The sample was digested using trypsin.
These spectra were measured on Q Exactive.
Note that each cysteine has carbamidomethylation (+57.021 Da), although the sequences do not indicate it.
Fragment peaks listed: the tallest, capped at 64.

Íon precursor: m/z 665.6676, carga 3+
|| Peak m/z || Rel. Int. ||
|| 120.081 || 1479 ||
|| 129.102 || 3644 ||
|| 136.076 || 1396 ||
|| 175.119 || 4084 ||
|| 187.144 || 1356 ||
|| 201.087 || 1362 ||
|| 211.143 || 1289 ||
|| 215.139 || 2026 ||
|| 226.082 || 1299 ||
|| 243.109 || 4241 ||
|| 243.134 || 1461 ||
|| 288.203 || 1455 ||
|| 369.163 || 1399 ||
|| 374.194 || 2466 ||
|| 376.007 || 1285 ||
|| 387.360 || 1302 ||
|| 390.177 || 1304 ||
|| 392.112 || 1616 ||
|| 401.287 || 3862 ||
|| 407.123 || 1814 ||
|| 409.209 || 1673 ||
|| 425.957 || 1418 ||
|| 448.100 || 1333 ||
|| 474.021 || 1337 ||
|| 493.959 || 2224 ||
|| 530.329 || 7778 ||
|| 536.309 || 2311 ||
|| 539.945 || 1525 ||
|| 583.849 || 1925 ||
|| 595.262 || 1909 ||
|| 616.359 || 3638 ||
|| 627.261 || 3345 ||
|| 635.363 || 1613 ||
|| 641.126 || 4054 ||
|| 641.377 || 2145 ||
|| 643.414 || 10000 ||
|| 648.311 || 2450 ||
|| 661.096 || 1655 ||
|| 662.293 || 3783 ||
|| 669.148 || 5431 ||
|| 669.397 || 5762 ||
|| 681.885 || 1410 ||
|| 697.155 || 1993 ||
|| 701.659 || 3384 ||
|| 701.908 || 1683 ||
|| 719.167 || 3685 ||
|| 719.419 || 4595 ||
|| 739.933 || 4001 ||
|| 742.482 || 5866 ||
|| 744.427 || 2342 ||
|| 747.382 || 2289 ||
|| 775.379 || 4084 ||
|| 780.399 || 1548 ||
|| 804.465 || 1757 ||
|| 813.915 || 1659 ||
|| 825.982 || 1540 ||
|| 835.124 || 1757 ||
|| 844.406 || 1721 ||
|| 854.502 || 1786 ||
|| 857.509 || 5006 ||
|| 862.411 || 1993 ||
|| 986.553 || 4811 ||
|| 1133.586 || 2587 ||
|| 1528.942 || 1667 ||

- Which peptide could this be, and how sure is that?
  VSRGDM[+15.9949]LSM[+15.9949]EDVLEILR (99%)

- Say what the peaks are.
  175.119 (y1) | 288.203 (y2) | 392.112 (internal-M[+15.9949]ED) | 401.287 (y3) | 530.329 (y4) | 627.261 (b11++) | 643.414 (y5) | 662.293 (b6) | 742.482 (y6) | 747.382 (a7) | 775.379 (b7) | 844.406 (b8-H2O) | 857.509 (y7) | 862.411 (b8) | 986.553 (y8) | 1133.586 (y9)

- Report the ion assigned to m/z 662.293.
  The peak at m/z 662.293 is assigned to b6, which represents the first 6 residues (VSRGDM), charge 1+.

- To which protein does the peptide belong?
  Septum site-determining protein MinD (minD, P0AEZ5), residues 188 to 204.